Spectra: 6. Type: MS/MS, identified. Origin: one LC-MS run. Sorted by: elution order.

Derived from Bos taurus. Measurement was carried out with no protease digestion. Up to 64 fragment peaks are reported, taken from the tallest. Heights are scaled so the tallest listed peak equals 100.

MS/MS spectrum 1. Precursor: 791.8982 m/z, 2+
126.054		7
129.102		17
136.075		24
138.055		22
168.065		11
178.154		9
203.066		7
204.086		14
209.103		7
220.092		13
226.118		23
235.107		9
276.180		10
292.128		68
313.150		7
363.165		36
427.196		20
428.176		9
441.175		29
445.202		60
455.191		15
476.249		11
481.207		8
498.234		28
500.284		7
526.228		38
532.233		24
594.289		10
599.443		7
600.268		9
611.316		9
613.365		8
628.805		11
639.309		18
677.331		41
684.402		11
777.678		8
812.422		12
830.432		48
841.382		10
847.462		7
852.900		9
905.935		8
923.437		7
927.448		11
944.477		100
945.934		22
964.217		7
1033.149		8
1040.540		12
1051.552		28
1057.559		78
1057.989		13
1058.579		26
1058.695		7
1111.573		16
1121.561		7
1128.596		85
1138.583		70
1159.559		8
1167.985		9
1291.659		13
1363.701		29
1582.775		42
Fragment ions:
m/z 220.092: y2 +SN
m/z 445.202: y4 +PQ
m/z 532.233: y5 +S
m/z 830.432: y8 +GKI
m/z 944.477: y9 +N
m/z 1057.559: y10 +I
m/z 1128.596: y11 +A
m/z 1291.659: y12 +Y
m/z 292.128: b3 +YGA
m/z 455.191: b4 +Y
m/z 526.228: b5 +A
m/z 639.309: b6 +I
m/z 1051.552: b10
m/z 1138.583: b11 +S
m/z 1363.701: b13 +PQ
m/z 203.066: y2-NH3
m/z 427.196: y4-H2O
m/z 428.176: y4-NH3
m/z 812.422: y8-H2O
m/z 927.448: y9-NH3
m/z 1040.540: y10-NH3
m/z 1111.573: y11-NH3
m/z 1121.561: b11-NH3
m/z 498.234: a5
m/z 611.316: a6
m/z 1582.775: parent
m/z 226.118: int. PQ
m/z 235.107: int. AY
m/z 313.150: int. SPQ
m/z 363.165: int. GAYA
m/z 136.075: immonium Y
Leading candidate: YGAYAINGKISPQSN [confident]
Calculated mass: 1581.7787 Da | Cleavages seen: 8 of 14 | Order not fixed by the main ion series: Y1-A3, G8-I10, P12-Q13, S14-N15

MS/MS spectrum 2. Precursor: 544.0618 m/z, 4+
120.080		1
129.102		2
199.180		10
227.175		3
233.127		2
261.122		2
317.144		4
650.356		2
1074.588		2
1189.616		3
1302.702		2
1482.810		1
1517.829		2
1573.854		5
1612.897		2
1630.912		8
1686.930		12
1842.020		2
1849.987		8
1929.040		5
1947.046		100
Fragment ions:
m/z 317.144: y3 +PNS
m/z 1573.854: y14
m/z 1686.930: y15 +I
m/z 1849.987: y16 +Y
m/z 1947.046: y17 +P
m/z 227.175: b2 +LI
m/z 1929.040: y17-H2O
m/z 199.180: a2
m/z 233.127: int. PY-CO
m/z 261.122: int. PY
Leading candidate: LIPYISSREKIDISKIPNS [fairly confident]
Calculated mass: 2172.2154 Da | Cleavages seen: 5 of 18 | Order not fixed by the main ion series: S6-I16, P17-S19

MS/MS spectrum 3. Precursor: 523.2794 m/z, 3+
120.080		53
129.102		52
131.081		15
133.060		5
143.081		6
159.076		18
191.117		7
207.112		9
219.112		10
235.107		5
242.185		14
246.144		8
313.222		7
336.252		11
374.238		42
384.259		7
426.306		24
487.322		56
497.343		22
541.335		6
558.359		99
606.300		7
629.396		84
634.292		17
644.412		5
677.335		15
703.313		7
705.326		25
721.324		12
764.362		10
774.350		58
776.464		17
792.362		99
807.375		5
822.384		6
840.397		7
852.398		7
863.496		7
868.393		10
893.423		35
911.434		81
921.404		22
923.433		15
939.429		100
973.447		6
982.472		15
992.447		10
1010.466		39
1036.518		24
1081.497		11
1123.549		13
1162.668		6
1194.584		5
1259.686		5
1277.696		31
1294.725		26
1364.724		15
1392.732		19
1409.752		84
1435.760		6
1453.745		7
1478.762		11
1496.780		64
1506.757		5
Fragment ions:
m/z 133.060: y1 +N
m/z 246.144: y2 +I
m/z 374.238: y3 +K
m/z 487.322: y4 +I
m/z 558.359: y5 +A
m/z 629.396: y6 +A
m/z 776.464: y7 +F
m/z 863.496: y8 +S
m/z 1294.725: y12
m/z 1409.752: y13 +D
m/z 1496.780: y14 +S
m/z 159.076: b2 +AS
m/z 634.292: b6
m/z 705.326: b7 +A
m/z 792.362: b8 +S
m/z 939.429: b9 +F
m/z 1010.466: b10 +A
m/z 1081.497: b11 +A
m/z 1194.584: b12 +I
m/z 1435.760: b14 +KI
m/z 541.335: y5-NH3
m/z 1277.696: y12-NH3
m/z 1392.732: y13-NH3
m/z 1478.762: y14-H2O
m/z 774.350: b8-H2O
m/z 992.447: b10-H2O
m/z 131.081: a2
m/z 606.300: a6
m/z 677.335: a7
m/z 764.362: a8
m/z 911.434: a9
m/z 982.472: a10
m/z 143.081: int. AA
m/z 191.117: int. FA-CO
m/z 207.112: int. SF-CO
m/z 219.112: int. FA
m/z 235.107: int. SF
m/z 242.185: int. IK
m/z 313.222: int. AIK
m/z 384.259: int. AAIK
m/z 426.306: int. AIKI
m/z 120.080: immonium F
Leading candidate: ASDGRFASFAAIKIN [confident]
Calculated mass: 1566.8154 Da | Cleavages seen: 12 of 14 | Order not fixed by the main ion series: G4-F6

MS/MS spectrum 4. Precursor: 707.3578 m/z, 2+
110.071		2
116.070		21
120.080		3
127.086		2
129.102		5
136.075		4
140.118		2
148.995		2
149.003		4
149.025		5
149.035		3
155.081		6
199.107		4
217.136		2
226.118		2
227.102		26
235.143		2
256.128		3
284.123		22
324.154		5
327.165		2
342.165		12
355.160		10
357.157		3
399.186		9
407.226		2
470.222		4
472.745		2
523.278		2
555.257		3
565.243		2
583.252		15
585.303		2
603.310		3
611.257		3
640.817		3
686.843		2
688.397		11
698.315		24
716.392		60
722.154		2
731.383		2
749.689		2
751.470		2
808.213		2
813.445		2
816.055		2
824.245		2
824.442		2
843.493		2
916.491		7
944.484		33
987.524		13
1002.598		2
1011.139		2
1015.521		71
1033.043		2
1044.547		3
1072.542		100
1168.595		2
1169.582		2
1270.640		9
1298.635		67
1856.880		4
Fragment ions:
m/z 116.070: y1 +P
m/z 342.165: y3 +PE
m/z 399.186: y4 +G
m/z 470.222: y5 +A
m/z 698.315: y7 +PM
m/z 603.310: b5
m/z 716.392: b6 +L
m/z 813.445: b7 +P
m/z 407.226: b7²⁺
m/z 944.484: b8 +M
m/z 472.745: b8²⁺
m/z 1015.521: b9 +A
m/z 1072.542: b10 +G
m/z 585.303: b11²⁺ +P
m/z 1298.635: b12 +E
m/z 227.102: y2-H2O
m/z 324.154: y3-H2O
m/z 583.252: y6-H2O
m/z 640.817: b12-H2O²⁺
m/z 217.136: a2
m/z 688.397: a6
m/z 916.491: a8
m/z 987.524: a9
m/z 1044.547: a10
m/z 1270.640: a12
m/z 127.086: int. GP-CO
m/z 155.081: int. GP
m/z 226.118: int. AGP
m/z 284.123: int. GPE
m/z 355.160: int. AGPE
m/z 357.157: int. PMAG
Leading candidate: MLMRALPMAGPEP [confident]
Calculated mass: 1412.6978 Da | Cleavages seen: 8 of 12 | Order not fixed by the main ion series: M1-A5

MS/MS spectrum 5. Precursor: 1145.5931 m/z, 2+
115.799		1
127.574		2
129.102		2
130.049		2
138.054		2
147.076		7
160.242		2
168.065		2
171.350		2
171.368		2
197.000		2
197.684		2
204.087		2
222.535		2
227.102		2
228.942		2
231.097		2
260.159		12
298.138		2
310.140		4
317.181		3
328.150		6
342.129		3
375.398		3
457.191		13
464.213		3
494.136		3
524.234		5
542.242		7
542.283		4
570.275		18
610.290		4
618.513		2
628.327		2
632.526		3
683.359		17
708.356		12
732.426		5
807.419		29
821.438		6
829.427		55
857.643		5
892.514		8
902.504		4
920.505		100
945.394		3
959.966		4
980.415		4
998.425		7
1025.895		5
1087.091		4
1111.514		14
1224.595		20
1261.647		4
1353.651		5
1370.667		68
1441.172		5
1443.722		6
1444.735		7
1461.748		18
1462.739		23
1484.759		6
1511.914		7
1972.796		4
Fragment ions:
m/z 147.076: y1 +Q
m/z 260.159: y2 +L
m/z 829.427: y7
m/z 1370.667: y12
m/z 317.181: b3 +TSK
m/z 708.356: b6 +YEV
m/z 807.419: b7 +V
m/z 920.505: b8 +I
m/z 1461.748: b13
m/z 130.049: y1-NH3
m/z 1353.651: y12-NH3
m/z 902.504: b8-H2O
m/z 1443.722: b13-H2O
m/z 892.514: a8
m/z 227.102: int. PE
m/z 231.097: int. ET
m/z 310.140: int. PET-H2O
m/z 328.150: int. PET
m/z 342.129: int. PED
m/z 457.191: int. PETE
m/z 542.242: int. PEDTV
m/z 570.275: int. PETEI
m/z 683.359: int. PETEIL
m/z 1444.735: b13-H2O iso1
Leading candidate: TSKYEVVIPEDTVPETEILQ [fairly confident]
Calculated mass: 2289.1628 Da | Cleavages seen: 7 of 19 | Order not fixed by the main ion series: T1-K3, Y4-V6, P9-V13, P14-I18

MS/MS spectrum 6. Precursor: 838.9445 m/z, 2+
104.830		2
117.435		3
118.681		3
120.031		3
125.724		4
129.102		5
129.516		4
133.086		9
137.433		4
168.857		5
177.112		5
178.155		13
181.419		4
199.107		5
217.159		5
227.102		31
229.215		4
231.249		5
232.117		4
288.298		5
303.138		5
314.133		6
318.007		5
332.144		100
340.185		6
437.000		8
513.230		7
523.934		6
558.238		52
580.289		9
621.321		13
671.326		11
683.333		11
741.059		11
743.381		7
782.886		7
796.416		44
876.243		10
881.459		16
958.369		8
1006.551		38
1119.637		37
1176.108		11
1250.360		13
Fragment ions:
m/z 332.144: y3 +PES
m/z 558.238: y5 +PE
m/z 671.326: y6 +L
m/z 881.459: y8 +PI
m/z 683.333: b7
m/z 796.416: b8 +L
m/z 1006.551: b10 +PI
m/z 1119.637: b11 +L
m/z 314.133: y3-H2O
m/z 199.107: int. PT
m/z 227.102: int. PE
m/z 340.185: int. LPE
m/z 513.230: int. PTNAE
Leading candidate: APTNAEVLPILPEPES [fairly confident]
Calculated mass: 1675.8669 Da | Cleavages seen: 5 of 15 | Order not fixed by the main ion series: A1-V7, P9-I10, P12-E13, P14-S16